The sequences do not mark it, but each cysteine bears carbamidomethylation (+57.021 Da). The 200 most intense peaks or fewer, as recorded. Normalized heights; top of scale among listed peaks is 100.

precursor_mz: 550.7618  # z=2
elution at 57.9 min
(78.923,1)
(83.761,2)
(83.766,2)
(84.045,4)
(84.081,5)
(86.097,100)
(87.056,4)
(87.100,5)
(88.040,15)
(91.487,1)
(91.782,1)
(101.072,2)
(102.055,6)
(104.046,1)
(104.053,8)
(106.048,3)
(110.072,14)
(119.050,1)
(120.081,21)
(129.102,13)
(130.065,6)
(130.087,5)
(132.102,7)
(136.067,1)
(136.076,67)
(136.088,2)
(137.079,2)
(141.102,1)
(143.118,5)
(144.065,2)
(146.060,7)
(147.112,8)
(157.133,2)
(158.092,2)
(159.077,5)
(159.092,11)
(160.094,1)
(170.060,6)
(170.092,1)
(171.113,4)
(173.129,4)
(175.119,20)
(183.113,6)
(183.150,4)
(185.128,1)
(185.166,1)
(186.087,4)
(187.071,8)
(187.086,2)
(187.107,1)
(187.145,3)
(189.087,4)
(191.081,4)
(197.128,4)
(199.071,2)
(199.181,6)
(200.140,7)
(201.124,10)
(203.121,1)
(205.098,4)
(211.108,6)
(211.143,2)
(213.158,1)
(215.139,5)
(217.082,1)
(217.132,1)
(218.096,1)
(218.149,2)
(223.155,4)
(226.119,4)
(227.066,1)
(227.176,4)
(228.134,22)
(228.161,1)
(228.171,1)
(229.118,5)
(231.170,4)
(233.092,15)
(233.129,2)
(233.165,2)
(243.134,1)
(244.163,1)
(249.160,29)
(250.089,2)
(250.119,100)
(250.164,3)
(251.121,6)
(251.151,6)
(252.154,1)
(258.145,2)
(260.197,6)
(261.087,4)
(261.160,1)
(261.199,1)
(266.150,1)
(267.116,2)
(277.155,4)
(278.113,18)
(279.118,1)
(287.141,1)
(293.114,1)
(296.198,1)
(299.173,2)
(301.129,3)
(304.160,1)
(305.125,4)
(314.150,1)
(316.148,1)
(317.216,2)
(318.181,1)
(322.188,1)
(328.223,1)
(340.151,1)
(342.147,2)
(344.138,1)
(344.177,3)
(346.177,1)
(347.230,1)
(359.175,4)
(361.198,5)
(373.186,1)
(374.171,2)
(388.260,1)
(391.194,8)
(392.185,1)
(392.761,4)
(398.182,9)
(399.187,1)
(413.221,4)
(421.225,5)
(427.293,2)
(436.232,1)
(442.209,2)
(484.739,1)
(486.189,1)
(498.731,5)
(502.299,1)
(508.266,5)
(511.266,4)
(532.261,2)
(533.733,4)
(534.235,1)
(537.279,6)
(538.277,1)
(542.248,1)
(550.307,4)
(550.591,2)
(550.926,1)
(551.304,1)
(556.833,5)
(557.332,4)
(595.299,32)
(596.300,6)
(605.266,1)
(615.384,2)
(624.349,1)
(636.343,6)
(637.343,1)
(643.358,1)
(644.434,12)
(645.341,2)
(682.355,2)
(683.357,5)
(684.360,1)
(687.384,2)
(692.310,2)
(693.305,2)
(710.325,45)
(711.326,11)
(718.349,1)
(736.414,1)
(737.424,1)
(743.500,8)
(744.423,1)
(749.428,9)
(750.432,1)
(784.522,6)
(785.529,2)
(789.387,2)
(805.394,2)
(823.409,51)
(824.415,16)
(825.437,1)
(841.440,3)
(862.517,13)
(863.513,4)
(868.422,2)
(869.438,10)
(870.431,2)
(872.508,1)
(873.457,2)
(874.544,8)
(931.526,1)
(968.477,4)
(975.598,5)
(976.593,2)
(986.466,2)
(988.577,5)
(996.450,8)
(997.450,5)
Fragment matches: immonium L/I at 86.097, a1 at 87.056, immonium L/I 13C at 87.100, immonium D at 88.040, immonium F at 120.081, immonium Y at 136.076, immonium Y 13C at 137.079, y1-17 at 158.092, immonium W at 159.092, immonium W 13C at 160.094, y1 at 175.119, internal LD-28 at 201.124, internal LD at 229.118, internal YL-28 at 249.160, a2 at 250.119, internal YL-28 13C at 250.164, a2 13C at 251.121, b2-17 at 261.087, internal YL at 277.155, b2 at 278.113, b2 13C at 279.118, internal LDS at 316.148, y2 at 361.198, b3-18 at 373.186, b3-17 at 374.171, b3 at 391.194, y7-18(2+) at 484.739, y3 at 508.266, precursor-17(2+) at 542.248, y4 at 595.299, y4 13C at 596.300, y5-18 at 692.310, y5 at 710.325, y5 13C at 711.326, y6-18 at 805.394, y6 at 823.409, y6 13C at 824.415, y7 at 986.466
Putative peptide: NYLDSFWR
Reliability: 99%
Modified residues: none; Molecular formula: C52H69N13O14; Theoretical neutral mass: 1099.5087 Da; Matched intensity: 53%; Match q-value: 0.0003; Taxon: Psylliodes chrysocephalus; Observed mass: 1099.509 Da

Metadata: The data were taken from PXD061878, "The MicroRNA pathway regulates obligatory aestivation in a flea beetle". The sample was obtained from Psylliodes chrysocephalus. The sample was digested using trypsin. Spectra were acquired by HCD fragmentation; the instrument was Q Exactive.